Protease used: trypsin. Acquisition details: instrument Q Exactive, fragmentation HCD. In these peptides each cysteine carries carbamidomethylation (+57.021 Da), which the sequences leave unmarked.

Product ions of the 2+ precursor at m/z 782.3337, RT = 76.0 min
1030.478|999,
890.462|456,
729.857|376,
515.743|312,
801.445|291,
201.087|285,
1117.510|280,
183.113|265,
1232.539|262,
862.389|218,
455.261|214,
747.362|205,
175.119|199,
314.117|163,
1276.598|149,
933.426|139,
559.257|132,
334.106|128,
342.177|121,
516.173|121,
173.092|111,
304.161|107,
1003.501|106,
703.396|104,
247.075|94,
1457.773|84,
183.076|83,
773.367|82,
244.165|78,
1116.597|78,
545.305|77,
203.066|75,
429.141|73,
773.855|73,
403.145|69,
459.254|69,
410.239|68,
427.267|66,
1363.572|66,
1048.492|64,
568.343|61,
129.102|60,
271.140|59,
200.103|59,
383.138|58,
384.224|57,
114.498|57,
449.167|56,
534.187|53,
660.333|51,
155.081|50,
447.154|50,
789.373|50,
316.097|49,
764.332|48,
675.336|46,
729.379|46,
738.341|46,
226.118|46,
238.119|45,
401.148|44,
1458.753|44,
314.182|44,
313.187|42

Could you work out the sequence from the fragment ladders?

Neutral mass 1562.653 Da (precursor m/z 782.3337, 2+).

y ions in order from the C-terminus, measured from water plus a proton (19.018):
y1 175.119: +156.101 = R
y2 304.161: +129.042 = E
y4 545.305: +241.144 = a gap, perhaps L/I + Q
y5 660.333: +115.028 = D
y6 747.362: +87.029 = S
y7 862.389: +115.027 = D
y8 933.426: +71.037 = A
y9 1030.478: +97.052 = P
y10 1117.510: +87.032 = S
y11 1232.539: +115.029 = D
y12 1363.572: +131.033 = M
From the last y ion to the intact peptide (MH+): 200.09 = a gap, perhaps A + E

b series, N-terminal residue first, counted from a proton (1.007):
b2 201.087: +200.080 = a gap, perhaps A + E
b4 447.154: +246.067 = a gap, perhaps D + M
b5 534.187: +87.033 = S

Result: {200.080}MDSPADSD{241.144}ER, incomplete where a mass is shown.

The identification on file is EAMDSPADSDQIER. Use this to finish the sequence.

The gap of 200.080 is EA, calculated 200.080.
The gap of 241.144 is QI, calculated 241.143.
The peptide's calculated mass is 1562.652 Da.

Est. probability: 99%
Fragment assignments: a2+ at 173.092 | y1+ at 175.119 | b2-H2O+ at 183.076 | b2+ at 201.087 | int(DS) at 203.066 | int(MD) at 247.075 | y2+ at 304.161 | b3-H2O+ at 314.117 | int(MDS-H2O) at 316.097 | int(MDS) at 334.106 | b4-H2O+ at 429.141 | b4+ at 447.154 | y9++ at 515.743 | b5-H2O+ at 516.173 | b5+ at 534.187 | y4+ at 545.305 | y10++ at 559.257 | y5+ at 660.333 | y6+ at 747.362 | y7+ at 862.389 | y8+ at 933.426 | y9+ at 1030.478 | y10+ at 1117.510 | y11+ at 1232.539 | y12+ at 1363.572